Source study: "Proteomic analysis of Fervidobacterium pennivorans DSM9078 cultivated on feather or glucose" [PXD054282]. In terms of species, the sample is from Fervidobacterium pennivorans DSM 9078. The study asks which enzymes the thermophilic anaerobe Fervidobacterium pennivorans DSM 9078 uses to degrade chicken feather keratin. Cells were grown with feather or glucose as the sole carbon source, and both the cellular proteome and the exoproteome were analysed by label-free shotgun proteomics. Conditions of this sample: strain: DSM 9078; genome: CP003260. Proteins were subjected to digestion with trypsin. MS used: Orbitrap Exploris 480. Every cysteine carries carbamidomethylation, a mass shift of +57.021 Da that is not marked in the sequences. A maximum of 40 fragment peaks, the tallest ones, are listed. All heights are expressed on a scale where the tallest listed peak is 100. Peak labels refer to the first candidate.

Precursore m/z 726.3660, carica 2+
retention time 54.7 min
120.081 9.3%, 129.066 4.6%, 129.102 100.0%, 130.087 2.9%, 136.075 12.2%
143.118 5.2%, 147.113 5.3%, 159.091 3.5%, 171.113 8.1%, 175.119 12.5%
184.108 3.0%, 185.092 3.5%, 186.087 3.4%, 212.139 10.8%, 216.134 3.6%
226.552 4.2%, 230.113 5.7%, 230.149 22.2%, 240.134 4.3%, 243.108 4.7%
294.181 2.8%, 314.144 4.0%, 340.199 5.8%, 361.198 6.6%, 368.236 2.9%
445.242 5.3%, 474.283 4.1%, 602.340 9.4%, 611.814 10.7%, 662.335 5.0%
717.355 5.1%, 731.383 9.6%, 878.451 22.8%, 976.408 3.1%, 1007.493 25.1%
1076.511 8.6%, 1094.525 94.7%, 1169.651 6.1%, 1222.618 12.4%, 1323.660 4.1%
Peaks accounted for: 175.119 = y1; 361.198 = y2; 474.283 = y3; 602.340 = y4; 731.383 = y5; 878.451 = y6; 1007.493 = y7; 1094.525 = y8; 1222.618 = y9; 611.814 = y9++; 1323.660 = y10; 662.335 = y10++; 129.066 = b2; 230.113 = b3; 445.242 = b5; 1076.511 = y8-H2O; 340.199 = b4-H2O; 717.355 = precursor-H2O++; 212.139 = int. TK-H2O; 216.134 = int. KS; 230.149 = int. TK; 120.081 = imm(F); 159.091 = imm(W)
Candidates:
  GATKSEFEQLWR | 0.99
Mass error: -2.1 ppm; Explained intensity: 63%; Bonds covered: 10 of 11; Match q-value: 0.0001; Protein: Transglutaminase-like enzyme, predicted cysteine protease (Ferpe_2004, H9UEV9); Precursor neutral mass: 1450.717 Da